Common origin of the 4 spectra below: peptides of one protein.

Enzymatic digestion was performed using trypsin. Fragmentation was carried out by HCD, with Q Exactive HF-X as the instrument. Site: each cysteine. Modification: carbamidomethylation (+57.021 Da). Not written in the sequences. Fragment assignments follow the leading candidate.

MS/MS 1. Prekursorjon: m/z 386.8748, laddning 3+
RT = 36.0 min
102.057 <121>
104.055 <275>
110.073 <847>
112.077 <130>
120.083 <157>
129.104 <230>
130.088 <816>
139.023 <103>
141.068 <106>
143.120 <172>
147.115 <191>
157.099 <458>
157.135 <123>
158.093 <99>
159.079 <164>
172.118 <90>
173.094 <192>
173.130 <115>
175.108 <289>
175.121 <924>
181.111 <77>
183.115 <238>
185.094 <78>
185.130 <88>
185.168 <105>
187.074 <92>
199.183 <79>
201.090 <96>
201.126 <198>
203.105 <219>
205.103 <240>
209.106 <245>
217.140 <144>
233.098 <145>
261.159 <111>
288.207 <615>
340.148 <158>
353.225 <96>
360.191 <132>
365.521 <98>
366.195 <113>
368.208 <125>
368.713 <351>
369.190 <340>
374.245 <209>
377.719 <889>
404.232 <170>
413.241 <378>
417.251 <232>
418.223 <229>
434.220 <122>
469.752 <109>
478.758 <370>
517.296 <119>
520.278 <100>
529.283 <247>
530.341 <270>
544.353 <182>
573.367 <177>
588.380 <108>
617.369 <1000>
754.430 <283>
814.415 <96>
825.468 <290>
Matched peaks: 175.121: y1 +R, 288.207: y2 +L, 417.251: y3 +E, 530.341: y4 +L, 617.369: y5 +S, 754.430: y6 +H, 377.719: y6++, 825.468: y7 +A, 413.241: y7++, 478.758: y8++ +M, 529.283: y9++ +T, 203.105: b2 +TT, 158.093: y1-NH3, 368.713: y6-H2O++, 404.232: y7-H2O++, 469.752: y8-H2O++, 520.278: y9-H2O++, 185.094: b2-H2O, 175.108: a2, 173.130: internal-SL-CO, 181.111: internal-AH-CO, 183.115: internal-SL-H2O, 201.126: internal-SL, 205.103: internal-TM-CO, 209.106: internal-AH, 233.098: internal-TM, 340.148: internal-MAH, 102.057: Imm-E, 104.055: Imm-M, 110.073: Imm-H
Top hit: TTMAHSLELR - 99%

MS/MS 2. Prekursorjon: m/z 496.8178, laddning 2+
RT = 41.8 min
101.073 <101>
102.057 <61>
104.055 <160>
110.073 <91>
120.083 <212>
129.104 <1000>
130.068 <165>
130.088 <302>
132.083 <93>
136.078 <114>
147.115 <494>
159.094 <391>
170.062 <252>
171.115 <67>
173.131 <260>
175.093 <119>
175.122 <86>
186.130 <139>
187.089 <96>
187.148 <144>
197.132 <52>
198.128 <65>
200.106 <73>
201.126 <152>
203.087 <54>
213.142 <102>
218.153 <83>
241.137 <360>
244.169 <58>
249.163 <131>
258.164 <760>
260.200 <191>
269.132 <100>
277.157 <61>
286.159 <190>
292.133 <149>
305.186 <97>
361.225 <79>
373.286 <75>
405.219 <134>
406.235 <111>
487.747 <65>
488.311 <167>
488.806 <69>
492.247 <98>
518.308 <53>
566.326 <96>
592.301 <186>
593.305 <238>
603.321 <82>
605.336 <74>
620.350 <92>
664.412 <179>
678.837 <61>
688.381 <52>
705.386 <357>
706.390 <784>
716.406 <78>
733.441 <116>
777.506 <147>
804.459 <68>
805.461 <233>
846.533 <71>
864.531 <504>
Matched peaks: 147.115: y1 +K, 260.200: y2 +L, 373.286: y3 +I, 664.412: y5 +YQ, 864.531: y7 +SI, 620.350: b5, 733.441: b6 +I, 129.104: y1-H2O, 130.088: y1-NH3, 198.128: b2-H2O, 603.321: b5-NH3, 716.406: b6-NH3, 101.073: Imm-Q, 136.078: Imm-Y
Top hit: KSIYQILK - 98%

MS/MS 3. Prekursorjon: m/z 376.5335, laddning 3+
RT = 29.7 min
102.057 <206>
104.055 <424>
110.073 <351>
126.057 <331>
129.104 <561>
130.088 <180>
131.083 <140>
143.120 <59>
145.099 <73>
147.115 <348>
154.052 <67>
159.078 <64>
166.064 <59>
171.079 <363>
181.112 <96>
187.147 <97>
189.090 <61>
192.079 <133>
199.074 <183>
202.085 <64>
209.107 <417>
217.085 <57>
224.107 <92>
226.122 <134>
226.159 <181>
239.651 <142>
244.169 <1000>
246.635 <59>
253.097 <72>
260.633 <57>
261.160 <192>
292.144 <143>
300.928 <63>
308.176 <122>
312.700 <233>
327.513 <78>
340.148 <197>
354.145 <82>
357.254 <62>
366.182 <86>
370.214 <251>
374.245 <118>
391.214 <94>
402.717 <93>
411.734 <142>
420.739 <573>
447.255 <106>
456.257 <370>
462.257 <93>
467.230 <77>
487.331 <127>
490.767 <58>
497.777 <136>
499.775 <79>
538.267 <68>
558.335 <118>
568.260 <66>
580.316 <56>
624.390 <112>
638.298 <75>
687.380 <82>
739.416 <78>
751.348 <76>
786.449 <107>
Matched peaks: 147.115: y1 +K, 261.160: y2 +N, 131.083: y2++, 374.245: y3 +I, 487.331: y4 +L, 244.169: y4++, 624.390: y5 +H, 312.700: y5++, 739.416: y6 +D, 370.214: y6++, 420.739: y7++ +T, 456.257: y8++ +A, 499.775: y9++ +S, 217.085: b2 +ES, 129.104: y1-H2O, 130.088: y1-NH3, 411.734: y7-H2O++, 447.255: y8-H2O++, 490.767: y9-H2O++, 199.074: b2-H2O, 102.057: a1, 189.090: a2, 159.078: internal-SA, 253.097: internal-DH, 354.145: internal-TDH, 366.182: internal-DHL, 467.230: internal-TDHL, 110.073: Imm-H
Top hit: ESATDHLINK - 99%

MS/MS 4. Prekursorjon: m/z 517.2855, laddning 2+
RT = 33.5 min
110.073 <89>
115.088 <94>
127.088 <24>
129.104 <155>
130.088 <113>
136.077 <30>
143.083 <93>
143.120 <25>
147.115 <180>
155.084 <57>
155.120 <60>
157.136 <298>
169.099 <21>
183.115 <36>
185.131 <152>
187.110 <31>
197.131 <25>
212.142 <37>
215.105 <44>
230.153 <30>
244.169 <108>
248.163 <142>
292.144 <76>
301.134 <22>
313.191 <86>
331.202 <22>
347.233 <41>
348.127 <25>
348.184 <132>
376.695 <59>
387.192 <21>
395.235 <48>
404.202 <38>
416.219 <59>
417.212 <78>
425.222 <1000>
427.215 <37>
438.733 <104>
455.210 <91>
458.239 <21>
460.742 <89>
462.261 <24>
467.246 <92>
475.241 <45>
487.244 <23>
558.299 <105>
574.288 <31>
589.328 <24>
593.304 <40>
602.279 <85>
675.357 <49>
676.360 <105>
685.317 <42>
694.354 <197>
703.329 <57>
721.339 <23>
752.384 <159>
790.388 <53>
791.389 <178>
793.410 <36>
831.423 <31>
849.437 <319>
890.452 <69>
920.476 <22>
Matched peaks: 147.115: y1 +K, 248.163: y2 +T, 395.235: y3 +F, 558.299: y4 +Y, 348.184: y5++ +H, 752.384: y6 +G, 376.695: y6++, 849.437: y7 +P, 425.222: y7++, 920.476: y8 +A, 460.742: y8++, 185.131: b2 +LA, 129.104: y1-H2O, 130.088: y1-NH3, 230.153: y2-H2O, 831.423: y7-H2O, 416.219: y7-H2O++, 157.136: a2, 127.088: internal-PG-CO, 155.084: internal-PG, 169.099: internal-AP, 292.144: internal-PGH, 301.134: internal-HY, 455.210: internal-PGHY, 602.279: internal-PGHYF, 703.329: internal-PGHYFT, 110.073: Imm-H, 136.077: Imm-Y
Top hit: LAPGHYFTK - 99%
Probable co-eluting peptide: AAVDSLACPK, charge 2, m/z 516.27; its peaks: 143.083: b2, 244.169: y2, 404.202: y3, 475.241: y4, 675.357: y6, 790.388: y7

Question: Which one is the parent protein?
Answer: asparagine synthase (glutamine-hydrolyzing) (asnB, A0AAW8RFJ6, Carnobacterium divergens).

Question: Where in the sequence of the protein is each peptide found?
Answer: KSIYQILK (166-173), LAPGHYFTK (204-212), TTMAHSLELR (489-498), ESATDHLINK (570-579).

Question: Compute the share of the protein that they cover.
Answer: Sequence coverage is 6% (37 of 625 residues).